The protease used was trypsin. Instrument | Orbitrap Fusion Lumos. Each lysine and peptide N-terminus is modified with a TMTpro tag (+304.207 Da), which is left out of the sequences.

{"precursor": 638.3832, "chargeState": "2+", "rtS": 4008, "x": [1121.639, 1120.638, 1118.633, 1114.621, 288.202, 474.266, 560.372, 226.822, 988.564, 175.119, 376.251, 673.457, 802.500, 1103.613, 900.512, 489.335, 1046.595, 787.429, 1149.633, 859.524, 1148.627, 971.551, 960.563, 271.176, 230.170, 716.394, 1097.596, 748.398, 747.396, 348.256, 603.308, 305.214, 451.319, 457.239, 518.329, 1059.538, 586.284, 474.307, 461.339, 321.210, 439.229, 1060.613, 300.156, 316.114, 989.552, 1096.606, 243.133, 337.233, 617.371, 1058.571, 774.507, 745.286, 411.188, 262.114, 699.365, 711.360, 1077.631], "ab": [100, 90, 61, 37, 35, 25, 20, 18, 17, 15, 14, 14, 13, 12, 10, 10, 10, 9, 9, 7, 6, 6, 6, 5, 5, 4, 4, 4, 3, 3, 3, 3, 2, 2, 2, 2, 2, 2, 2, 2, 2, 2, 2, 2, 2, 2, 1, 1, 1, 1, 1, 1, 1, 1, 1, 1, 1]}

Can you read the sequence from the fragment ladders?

The precursor ion (m/z 638.3832, charge 2+) has a neutral mass of 1274.752 Da.

y series, read from the C-terminus, starting from water plus a proton (19.018):
y1 175.119: +156.101 = R
y2 288.202: +113.083 = L/I
y? 474.266: +186.064 = a gap that fits W, or A + D, or E + G (order open)
y? 603.308: +129.042 = E
y? 716.394: +113.086 = L/I
y? 787.429: +71.035 = A
y? 900.512: +113.083 = L/I
Difference between MH+ and the last y ion: 375.25 = A with the terminal +304.21

b ladder, read from the N-terminal end, beginning with a proton (1.007):
b1 376.251: +375.244 = A with the terminal +304.21
b2 489.335: +113.084 = L/I
b3 560.372: +71.037 = A
b4 673.457: +113.085 = L/I
b5 802.500: +129.043 = E
b6 859.524: +57.024 = G
b7 988.564: +129.040 = E
Last b ion to whole peptide (MH+, less water): 269.18 = a gap that fits L/I + R (order open)

ALALEGELR is the matched peptide, and its calculated mass is 1274.752 Da. The steps do not tell L from I, so the letters chosen there are not shown by the ladders.

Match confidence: 0.99
Fragment annotation: 175.12 (y1), 271.18 (y2-NH3), 288.20 (y2), 300.16 (internal LEG), 305.21 (whole tag), 316.11 (internal EGE), 348.26 (a1), 376.25 (b1), 457.24 (y4-NH3), 461.34 (a2), 474.27 (y4), 489.34 (b2), 560.37 (b3), 586.28 (y5-NH3), 603.31 (y5), 673.46 (b4), 699.37 (y6-NH3), 716.39 (y6), 774.51 (a5), 787.43 (y7), 802.50 (b5), 859.52 (b6), 900.51 (y8), 960.56 (a7), 988.56 (b7)